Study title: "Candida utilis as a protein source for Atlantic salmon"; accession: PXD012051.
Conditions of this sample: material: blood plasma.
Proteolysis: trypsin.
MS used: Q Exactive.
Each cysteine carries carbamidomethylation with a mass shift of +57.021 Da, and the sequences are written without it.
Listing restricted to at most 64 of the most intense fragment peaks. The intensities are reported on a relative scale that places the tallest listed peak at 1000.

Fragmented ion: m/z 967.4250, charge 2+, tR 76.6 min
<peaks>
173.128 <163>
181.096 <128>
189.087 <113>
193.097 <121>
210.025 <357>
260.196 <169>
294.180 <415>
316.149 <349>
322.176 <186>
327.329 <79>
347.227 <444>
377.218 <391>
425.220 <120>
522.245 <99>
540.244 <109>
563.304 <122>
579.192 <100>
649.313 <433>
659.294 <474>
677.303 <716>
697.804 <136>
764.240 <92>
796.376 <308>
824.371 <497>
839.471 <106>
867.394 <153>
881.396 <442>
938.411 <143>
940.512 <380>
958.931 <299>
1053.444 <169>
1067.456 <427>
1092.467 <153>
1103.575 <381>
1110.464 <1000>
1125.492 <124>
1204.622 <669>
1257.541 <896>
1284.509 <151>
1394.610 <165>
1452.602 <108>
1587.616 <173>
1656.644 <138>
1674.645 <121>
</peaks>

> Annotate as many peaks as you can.
260.196 (y2), 347.227 (y3), 563.304 (y5), 867.394 (y8), 1053.444 (y10), 1110.464 (y11), 1257.541 (y12), 1394.610 (y13), 697.804 (y13^2), 322.176 (b3), 540.244 (b5), 677.303 (b6), 824.371 (b7), 881.396 (b8), 938.411 (b9), 1067.456 (b10), 1284.509 (b12), 1587.616 (b15), 1674.645 (b16), 1092.467 (y11-H2O), 522.245 (b5-H2O), 659.294 (b6-H2O), 1656.644 (b16-H2O), 181.096 (a2), 294.180 (a3), 649.313 (a6), 796.376 (a7), 189.087 (ST internal), 316.149 (DSI internal)

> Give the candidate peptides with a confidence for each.
(pyro)-QPIMSHFGGEGCSTDSIK
Assignment confidence: very high, 99%

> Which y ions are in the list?
y2, y3, y5, y8, y10, y11, y12 and y13.

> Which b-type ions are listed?
b3, b5, b6, b7, b8, b9, b10, b12, b15 and b16.

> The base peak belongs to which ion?
m/z 1110.464 is y11: the last 11 residues (GGEGCSTDSIK), charge 1+.